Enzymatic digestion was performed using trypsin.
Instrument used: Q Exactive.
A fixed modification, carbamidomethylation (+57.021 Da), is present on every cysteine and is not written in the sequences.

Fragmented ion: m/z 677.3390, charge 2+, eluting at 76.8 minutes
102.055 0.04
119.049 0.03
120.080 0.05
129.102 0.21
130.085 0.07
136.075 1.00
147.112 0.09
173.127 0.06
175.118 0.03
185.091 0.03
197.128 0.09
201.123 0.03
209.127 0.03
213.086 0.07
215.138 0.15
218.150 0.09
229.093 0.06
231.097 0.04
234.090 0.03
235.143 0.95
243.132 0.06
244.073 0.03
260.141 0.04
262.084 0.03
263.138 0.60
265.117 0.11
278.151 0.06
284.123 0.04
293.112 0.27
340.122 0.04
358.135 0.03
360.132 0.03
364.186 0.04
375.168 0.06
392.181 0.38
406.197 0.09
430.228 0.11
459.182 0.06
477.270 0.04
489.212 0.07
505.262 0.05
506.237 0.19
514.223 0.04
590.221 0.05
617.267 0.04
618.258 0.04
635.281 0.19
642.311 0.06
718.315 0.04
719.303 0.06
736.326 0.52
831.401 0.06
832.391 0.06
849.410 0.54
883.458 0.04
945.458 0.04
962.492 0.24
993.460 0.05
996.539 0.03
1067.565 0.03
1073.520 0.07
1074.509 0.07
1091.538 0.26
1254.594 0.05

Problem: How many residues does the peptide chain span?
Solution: Its length is 11 residues.

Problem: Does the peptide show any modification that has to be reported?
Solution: No, none.

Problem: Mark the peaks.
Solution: 147.112 y_1 +K | 278.151 y_2 +M | 506.237 y_4 +NN | 635.281 y_5 +E | 736.326 y_6 +T | 849.410 y_7 +L | 1091.538 y_9 +EI | 1254.594 y_10 +Y | 263.138 b_2 +VY | 392.181 b_3 +E | 505.262 b_4 +I | 962.492 b_8 | 129.102 y_1-H2O | 130.085 y_1-NH3 | 260.141 y_2-H2O | 375.168 y_3-NH3 | 489.212 y_4-NH3 | 617.267 y_5-H2O | 618.258 y_5-NH3 | 718.315 y_6-H2O | 719.303 y_6-NH3 | 831.401 y_7-H2O | 832.391 y_7-NH3 | 1073.520 y_9-H2O | 1074.509 y_9-NH3 | 945.458 b_8-NH3 | 235.143 a_2 | 364.186 a_3 | 477.270 a_4 | 197.128 int. LT-H2O | 213.086 int. TE-H2O | 215.138 int. LT | 229.093 int. NN | 231.097 int. TE | 243.132 int. EI | 265.117 int. YE-CO | 293.112 int. YE | 340.122 int. ENN-H2O | 358.135 int. ENN | 360.132 int. NNM | 406.197 int. YEI | 459.182 int. TENN | 102.055 immonium E | 136.075 immonium Y

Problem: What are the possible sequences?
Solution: VYEILTENNMK, almost certain, 99%

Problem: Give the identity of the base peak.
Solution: That peak, m/z 136.075, is immonium Y: the immonium ion of tyrosine.